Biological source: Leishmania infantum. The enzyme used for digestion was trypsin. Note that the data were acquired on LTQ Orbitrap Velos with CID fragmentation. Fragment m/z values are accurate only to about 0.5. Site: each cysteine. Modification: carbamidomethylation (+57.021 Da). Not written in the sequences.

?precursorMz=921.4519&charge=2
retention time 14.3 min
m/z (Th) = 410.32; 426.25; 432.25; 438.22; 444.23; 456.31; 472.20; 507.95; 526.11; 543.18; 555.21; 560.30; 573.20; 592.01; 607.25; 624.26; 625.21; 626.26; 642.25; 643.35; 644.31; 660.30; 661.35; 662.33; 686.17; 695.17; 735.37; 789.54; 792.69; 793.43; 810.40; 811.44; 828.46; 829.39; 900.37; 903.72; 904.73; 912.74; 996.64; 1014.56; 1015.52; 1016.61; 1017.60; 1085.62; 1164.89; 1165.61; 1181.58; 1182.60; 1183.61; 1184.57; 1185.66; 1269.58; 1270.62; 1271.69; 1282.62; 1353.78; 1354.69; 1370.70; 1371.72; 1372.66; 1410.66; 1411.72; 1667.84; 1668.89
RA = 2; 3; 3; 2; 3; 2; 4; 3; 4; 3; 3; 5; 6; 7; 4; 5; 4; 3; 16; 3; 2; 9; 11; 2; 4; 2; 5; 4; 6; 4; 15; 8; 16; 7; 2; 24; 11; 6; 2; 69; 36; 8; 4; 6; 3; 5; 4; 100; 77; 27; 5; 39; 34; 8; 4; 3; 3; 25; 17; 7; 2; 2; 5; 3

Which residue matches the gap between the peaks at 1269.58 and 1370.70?
The residue matching the gap of 101.12 is threonine (T), residue mass 101.05.

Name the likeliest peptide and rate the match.
1. AGEDVTSPAPQQTQSGIR 99%

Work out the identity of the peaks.
y(11) (1182.60), y(11) 13C (1183.61), y(9) (1014.56), y(12) (1269.58), y(9) 13C (1015.52), y(12) 13C (1270.62), y(13) (1370.70), y(13) 13C (1371.72), b(9) (828.46), b(7)-18 (642.25), b(9)-18 (810.40), y(6) (661.35), b(7) (660.30), b(9)-18 13C (811.44), y(11)^2 (592.01), b(9) 13C (829.39), y(10) (1085.62), b(6) (573.20), y(14)^2 (735.37), y(11)-17 (1165.61), y(5) (560.30), b(17) (1667.84), y(7) (789.54), b(12) (1181.58), b(13) (1282.62), b(5) (472.20), b(17) 13C (1668.89), y(9)^2 (507.95), y(4) (432.25), b(6)-18 (555.21), a(5) (444.23), y(6) 13C (662.33), y(8)-17 (900.37), y(9)-18 (996.64), b(14) 13C (1411.72), b(14) (1410.66)

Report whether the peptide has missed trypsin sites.
There are none.

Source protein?
Probable eukaryotic initiation factor 4A (LINJ_35_3150, A4IBK1), residues 403 to 420.

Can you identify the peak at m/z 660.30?
That's b(7) at m/z 660.30, in other words the first 7 residues (AGEDVTS), charge 1+.